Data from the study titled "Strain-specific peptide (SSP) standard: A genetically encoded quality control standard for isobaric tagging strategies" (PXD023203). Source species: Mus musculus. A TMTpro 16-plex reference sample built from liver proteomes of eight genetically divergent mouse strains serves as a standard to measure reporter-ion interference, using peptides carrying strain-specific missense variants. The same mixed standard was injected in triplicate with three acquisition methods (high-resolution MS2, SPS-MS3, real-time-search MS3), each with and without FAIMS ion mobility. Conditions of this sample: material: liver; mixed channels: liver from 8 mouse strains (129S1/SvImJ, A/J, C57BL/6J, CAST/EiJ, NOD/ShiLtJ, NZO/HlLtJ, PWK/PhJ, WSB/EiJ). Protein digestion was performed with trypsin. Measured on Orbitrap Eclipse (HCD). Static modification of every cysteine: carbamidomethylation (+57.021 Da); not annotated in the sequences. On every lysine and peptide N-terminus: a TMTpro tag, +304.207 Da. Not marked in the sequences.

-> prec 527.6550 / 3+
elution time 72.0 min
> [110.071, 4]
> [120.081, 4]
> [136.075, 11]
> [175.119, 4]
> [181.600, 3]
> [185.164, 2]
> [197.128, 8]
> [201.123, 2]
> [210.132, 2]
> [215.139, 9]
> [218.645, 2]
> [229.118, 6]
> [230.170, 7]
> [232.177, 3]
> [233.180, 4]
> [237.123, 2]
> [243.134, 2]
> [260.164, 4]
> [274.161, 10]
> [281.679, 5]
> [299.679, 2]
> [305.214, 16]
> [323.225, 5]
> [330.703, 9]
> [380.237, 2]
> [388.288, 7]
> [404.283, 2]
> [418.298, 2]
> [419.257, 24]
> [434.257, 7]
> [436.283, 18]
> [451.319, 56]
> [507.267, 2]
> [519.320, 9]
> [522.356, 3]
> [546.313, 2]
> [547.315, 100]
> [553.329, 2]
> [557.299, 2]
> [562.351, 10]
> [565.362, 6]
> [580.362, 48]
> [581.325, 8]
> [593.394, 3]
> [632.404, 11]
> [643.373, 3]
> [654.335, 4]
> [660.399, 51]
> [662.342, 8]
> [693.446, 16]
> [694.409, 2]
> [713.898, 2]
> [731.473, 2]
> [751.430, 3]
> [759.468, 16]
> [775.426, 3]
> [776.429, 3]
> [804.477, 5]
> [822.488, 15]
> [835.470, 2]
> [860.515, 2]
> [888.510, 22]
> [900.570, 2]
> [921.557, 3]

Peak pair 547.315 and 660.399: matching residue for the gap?
Here the gap is 113.084, a match for leucine or isoleucine (L/I) with its residue mass of 113.084.

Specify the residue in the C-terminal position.
K, lysine.

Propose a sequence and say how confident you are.
1. NQLVEIEK - very strong, 99%

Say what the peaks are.
y1 = 451.319 | y2 = 580.362 | y3 = 693.446 | y4 = 822.488 | y5 = 921.557 | b1 = 419.257 | b2 = 547.315 | b3 = 660.399 | b4 = 759.468 | b5 = 888.510 | y2-H2O = 562.351 | y2-H2O^2 = 281.679 | y4-H2O = 804.477 | b3-NH3 = 643.373 | a2 = 519.320 | a3 = 632.404 | a4 = 731.473 | a5 = 860.515 | int VE-CO = 201.123 | int EI-CO = 215.139 | int VE = 229.118 | int EI = 243.134 | tag ion = 305.214

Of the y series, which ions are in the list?
y1, y2, y3, y4 and y5.